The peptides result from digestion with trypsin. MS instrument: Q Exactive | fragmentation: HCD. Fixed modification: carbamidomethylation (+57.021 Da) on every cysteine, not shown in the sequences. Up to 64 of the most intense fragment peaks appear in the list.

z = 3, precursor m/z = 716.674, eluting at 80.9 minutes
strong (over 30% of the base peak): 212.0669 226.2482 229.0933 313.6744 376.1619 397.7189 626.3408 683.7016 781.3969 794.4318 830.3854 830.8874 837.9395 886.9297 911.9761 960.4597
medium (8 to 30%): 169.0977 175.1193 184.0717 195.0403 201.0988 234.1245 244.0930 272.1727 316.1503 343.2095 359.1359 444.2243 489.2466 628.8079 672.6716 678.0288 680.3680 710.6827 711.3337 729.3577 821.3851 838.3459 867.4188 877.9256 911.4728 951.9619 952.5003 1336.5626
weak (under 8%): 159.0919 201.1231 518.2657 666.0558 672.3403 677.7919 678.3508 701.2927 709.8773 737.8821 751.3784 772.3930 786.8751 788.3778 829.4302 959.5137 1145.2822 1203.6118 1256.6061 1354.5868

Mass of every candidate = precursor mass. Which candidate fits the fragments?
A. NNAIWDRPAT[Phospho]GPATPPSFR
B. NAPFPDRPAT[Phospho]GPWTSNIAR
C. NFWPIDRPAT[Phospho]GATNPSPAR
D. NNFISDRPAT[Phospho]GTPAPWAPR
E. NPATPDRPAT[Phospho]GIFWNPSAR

Option D. Matches among the b and y ions: 3 for A, 1 for B, 2 for C, 18 for D and 1 for E.

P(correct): 0.98
Interpreted peaks: 159.0919 imm(W), 169.0977 internal PA, 175.1193 y1, 201.0988 a2, 201.1231 internal IS, 212.0669 b2-17, 229.0933 b2, 272.1727 y2, 313.6744 y5^2+, 316.1503 internal ISD, 343.2095 y3, 359.1359 b3-17, 376.1619 b3, 397.7189 y7^2+, 489.2466 b4, 626.3408 y5, 628.8079 b12-98^2+, 677.7919 b12^2+, 680.3680 y13-98^2+, 729.3577 y13^2+, 737.8821 y14-98^2+, 781.3969 y15-98^2+, 786.8751 y14^2+, 794.4318 y7, 821.3851 y15-18^2+, 830.3854 y15^2+, 830.8874 y15^2+ isotope, 837.9395 y16-98^2+, 877.9256 y16-18^2+, 886.9297 y16^2+, 911.4728 y17-98^2+, 952.5003 y9, 960.4597 y17^2+, 1256.6061 b12-98, 1336.5626 b12-18, 1354.5868 b12